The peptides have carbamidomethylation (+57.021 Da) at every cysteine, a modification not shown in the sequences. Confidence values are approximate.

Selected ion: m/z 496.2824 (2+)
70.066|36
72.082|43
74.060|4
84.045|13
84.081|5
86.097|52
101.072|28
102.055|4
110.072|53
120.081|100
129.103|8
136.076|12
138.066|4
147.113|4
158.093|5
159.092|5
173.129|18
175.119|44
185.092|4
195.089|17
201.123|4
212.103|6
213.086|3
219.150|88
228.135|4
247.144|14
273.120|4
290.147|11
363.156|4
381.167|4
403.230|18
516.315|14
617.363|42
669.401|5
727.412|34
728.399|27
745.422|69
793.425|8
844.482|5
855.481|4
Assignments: {"72.082": "immonium V", "74.060": "immonium T", "84.045": "immonium Q-NH3", "86.097": "immonium L/I", "101.072": "immonium Q", "120.081": "immonium F", "158.093": "y1-NH3", "175.119": "y1", "219.150": "a2", "228.135": "int(VQ)", "247.144": "b2", "273.120": "y2-NH3", "290.147": "y2", "403.230": "y3", "516.315": "y4", "617.363": "y5", "727.412": "y6-H2O", "728.399": "y6-NH3", "745.422": "y6", "844.482": "y7"}
Hits:
1) FVQTLLDR 0.99
Modified residues: none
Elemental formula: C45H74N12O13
Calculated mass: 990.5498 Da
Error: +0.4 ppm
Matched intensity: 75%
Cleavages seen: 7 of 7
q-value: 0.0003
Protein match: asparagine synthase (glutamine-hydrolyzing) (asnO2, A0ABY3YU25)
Position in protein: 467-474
Organism: Streptomyces rimosus
Order not shown by the fragments: none

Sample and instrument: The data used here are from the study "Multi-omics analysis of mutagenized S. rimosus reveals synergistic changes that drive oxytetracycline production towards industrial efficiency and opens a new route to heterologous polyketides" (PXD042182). The sample material stems from Streptomyces rimosus subsp. rimosus. Recorded for this sample: material: cells. Cleavage enzyme: trypsin. MS used: Q Exactive HF. Fragment peaks have been charge-reduced to 1+ wherever their charge could be determined.